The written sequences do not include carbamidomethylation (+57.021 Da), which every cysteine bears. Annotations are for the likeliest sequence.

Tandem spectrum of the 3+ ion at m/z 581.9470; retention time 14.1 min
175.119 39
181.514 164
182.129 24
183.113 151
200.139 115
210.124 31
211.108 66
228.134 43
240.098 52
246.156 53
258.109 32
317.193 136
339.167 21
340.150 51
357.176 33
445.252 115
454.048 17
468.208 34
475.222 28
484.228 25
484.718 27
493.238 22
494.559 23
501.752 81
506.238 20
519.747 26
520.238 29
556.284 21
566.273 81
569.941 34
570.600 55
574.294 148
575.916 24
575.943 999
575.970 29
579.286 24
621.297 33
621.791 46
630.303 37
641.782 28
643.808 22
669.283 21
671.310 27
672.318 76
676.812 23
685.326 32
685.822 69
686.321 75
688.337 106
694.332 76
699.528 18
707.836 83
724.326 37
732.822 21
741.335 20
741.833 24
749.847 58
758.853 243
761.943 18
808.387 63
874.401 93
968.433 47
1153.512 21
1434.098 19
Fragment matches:
mz,ion
175.119,y1
246.156,y2
317.193,y3
445.252,y4
574.294,y5
688.337,y6
874.401,y8
501.752,y9++
566.273,y10++
630.303,y11++
694.332,y12++
758.853,y13++
506.238,y13+++
808.387,y14++
228.134,b2
357.176,b3
749.847,b13++
556.284,y5-H2O
671.310,y6-NH3
621.297,y11-H2O++
621.791,y11-NH3++
685.326,y12-H2O++
685.822,y12-NH3++
210.124,b2-H2O
211.108,b2-NH3
339.167,b3-H2O
340.150,b3-NH3
468.208,b4-NH3
724.326,b6-H2O
968.433,b8-NH3
484.228,b8-H2O++
484.718,b8-NH3++
519.747,b9-H2O++
520.238,b9-NH3++
1153.512,b10-NH3
641.782,b11-NH3++
741.335,b13-NH3++
200.139,a2
575.943,precursor-H2O+++
240.098,int EQ-H2O
258.109,int EQ
686.321,y12-NH3++ iso1
741.833,b13-NH3++ iso1
Hits: {"QVEQQEKDANEQAAR": "99%"}
Mods: none | Molecular formula: C69H114N24O29 | Mass error: +0.5 ppm | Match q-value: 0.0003 | From protein: Uncharacterized protein (CHLRE_09g392282v5, A0A2K3DE97) | Taxon: Chlamydomonas reinhardtii | Precursor neutral mass: 1742.819 Da | Order not shown by the fragments: D8-A9

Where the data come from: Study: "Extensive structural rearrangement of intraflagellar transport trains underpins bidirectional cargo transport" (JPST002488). The specimen is from Chlamydomonas reinhardtii. Experimental condition: strain: CC-4422 (dhc1b-3, mt+); genotype: dhc1b-3 temperature-sensitive dynein-2 heavy chain mutant; material: cilia; treatment: 34 °C for 10 hours, in situ DSSO cross-linking; medium: Tris-acetate-phosphate (TAP); extract: DSSO cross-linked peptides, size exclusion chromatography fraction; fraction: SEC B12. Protease used: trypsin. Instrument | Orbitrap Eclipse.